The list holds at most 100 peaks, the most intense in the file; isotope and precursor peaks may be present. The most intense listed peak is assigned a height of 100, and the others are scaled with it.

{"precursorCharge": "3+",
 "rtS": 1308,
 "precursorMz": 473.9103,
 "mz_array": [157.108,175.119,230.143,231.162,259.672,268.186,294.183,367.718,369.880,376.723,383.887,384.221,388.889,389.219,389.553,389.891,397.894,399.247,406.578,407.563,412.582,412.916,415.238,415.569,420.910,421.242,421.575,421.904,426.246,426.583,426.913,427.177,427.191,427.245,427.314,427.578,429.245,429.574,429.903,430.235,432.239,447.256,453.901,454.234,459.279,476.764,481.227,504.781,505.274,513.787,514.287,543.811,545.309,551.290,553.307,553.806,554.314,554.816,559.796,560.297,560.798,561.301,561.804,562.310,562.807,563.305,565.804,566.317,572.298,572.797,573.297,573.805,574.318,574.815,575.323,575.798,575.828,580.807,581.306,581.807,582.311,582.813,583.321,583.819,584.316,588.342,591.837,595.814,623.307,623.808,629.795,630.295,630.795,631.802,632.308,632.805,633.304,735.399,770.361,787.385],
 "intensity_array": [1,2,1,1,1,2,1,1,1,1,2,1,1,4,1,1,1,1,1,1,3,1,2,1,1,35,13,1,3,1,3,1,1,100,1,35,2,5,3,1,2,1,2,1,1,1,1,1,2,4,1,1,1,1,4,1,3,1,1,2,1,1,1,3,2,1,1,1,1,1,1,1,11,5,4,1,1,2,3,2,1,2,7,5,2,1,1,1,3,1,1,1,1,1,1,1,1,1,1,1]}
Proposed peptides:
1) [+304.2071]-RGS[+79.9663]FEAGRR | 0.90
Chemical formula: C50[13C]7H96N19[15N]2O19P; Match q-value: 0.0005; Measured neutral mass: 1418.709 Da; Stretches of unproven order: F4-E5, A6-R8
Interpreted peaks: y1 +R 175.12, y4 +AGR 459.28, y4^2 230.14, y6 +FE 735.40, b1^2 +[+304.2071]-R 231.16, b2^2 +G 259.67, b5^2 +S[+79.9663]FE 481.23, b8^2 +AGR 623.31, y1-H2O 157.11, b3-H3PO4^2 294.18, b4-H3PO4^2 367.72, b5-H3PO4^2 432.24, b8-H3PO4^2 574.32, b8-H3PO4^2+i 574.82, b8^2+i 623.81

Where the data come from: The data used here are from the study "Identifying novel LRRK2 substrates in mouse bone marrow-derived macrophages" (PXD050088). Species of origin: Mus musculus. Cleavage enzyme: trypsin. Which instrument and fragmentation? Orbitrap Eclipse and CID.